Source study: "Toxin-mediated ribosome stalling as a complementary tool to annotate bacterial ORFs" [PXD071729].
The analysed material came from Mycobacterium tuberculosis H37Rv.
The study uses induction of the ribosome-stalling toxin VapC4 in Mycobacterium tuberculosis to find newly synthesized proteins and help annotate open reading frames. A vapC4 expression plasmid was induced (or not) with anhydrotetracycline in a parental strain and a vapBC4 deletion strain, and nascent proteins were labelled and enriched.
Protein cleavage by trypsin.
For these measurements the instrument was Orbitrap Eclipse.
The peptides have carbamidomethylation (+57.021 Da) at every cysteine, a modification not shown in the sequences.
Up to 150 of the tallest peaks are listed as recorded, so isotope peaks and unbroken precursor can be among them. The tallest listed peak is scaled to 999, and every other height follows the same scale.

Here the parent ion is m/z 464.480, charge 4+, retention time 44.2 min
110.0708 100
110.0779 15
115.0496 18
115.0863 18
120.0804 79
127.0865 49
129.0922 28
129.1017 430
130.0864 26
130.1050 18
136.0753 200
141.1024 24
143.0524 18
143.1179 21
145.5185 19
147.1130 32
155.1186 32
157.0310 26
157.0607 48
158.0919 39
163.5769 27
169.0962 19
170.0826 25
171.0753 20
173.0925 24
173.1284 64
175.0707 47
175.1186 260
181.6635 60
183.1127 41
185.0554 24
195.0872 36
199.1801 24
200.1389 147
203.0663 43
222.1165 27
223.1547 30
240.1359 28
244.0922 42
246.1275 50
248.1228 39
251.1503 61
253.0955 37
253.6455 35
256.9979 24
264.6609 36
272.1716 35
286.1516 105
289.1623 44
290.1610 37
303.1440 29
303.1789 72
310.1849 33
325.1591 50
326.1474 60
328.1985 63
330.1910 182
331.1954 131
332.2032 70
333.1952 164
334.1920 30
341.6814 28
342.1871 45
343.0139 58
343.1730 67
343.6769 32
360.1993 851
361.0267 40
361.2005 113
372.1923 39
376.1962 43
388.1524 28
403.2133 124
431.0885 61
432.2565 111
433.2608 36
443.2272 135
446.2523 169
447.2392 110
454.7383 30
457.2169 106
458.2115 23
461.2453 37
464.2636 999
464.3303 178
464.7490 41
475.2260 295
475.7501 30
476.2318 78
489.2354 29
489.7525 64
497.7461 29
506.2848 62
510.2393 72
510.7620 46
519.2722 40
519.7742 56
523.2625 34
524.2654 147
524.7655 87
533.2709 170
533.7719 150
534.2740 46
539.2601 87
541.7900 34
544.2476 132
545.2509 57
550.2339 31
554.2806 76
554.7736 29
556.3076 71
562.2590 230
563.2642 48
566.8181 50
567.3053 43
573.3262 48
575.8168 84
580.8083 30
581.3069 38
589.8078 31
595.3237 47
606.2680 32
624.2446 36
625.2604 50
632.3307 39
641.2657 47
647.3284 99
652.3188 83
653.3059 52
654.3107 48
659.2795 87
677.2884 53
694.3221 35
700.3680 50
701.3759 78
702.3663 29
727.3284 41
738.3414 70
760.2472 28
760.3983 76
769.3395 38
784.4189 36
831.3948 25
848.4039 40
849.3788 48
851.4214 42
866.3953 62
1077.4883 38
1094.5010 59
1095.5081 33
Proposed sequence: AKQDLLDHGSIDSDGQR [firm, 99%]
PTMs: none; Formula: C75H123N25O30; Theoretical neutral mass: 1853.8868 Da; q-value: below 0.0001; Protein: Multifunctional 2-oxoglutarate metabolism enzyme (kgd, P9WIS5); Protein positions: 621-637; Organism: Mycobacterium tuberculosis; Precursor neutral mass: 1853.891 Da; Order not fixed by the main ion series: A1-K2, L6-D7
Identified fragments:
  110.0708 Imm-H
  158.0919 y(1)-NH3
  175.0707 int. DS-CO
  175.1186 y(1)
  183.1127 b(2)-NH3
  185.0554 int. DS-H2O
  195.0872 int. HG
  200.1389 b(2)
  203.0663 int. DS
  222.1165 b(4)++
  244.0922 int. QD
  253.0955 int. DH
  286.1516 y(2)-NH3
  303.1789 y(2)
  310.1849 b(3)-H2O
  328.1985 b(3)
  342.1871 y(3)-H2O
  343.1730 y(3)-NH3
  360.1993 y(3)
  361.2005 y(3) M+1
  443.2272 b(4)
  457.2169 y(4)-H2O
  461.2453 b(8)++
  475.2260 y(4)
  476.2318 y(4) M+1
  489.7525 b(9)++
  524.2654 b(10)-H2O++
  524.7655 b(10)-H2O++ M+1
  533.2709 b(10)++
  533.7719 b(10)++ M+1
  534.2740 b(10)++ M+2
  544.2476 y(5)-H2O
  545.2509 y(5)-H2O M+1
  556.3076 b(5)
  562.2590 y(5)
  563.2642 y(5) M+1
  580.8083 b(11)-H2O++
  581.3069 b(11)-NH3++
  589.8078 b(11)++
  647.3284 b(12)++
  659.2795 y(6)-H2O
  677.2884 y(6)
  784.4189 b(7)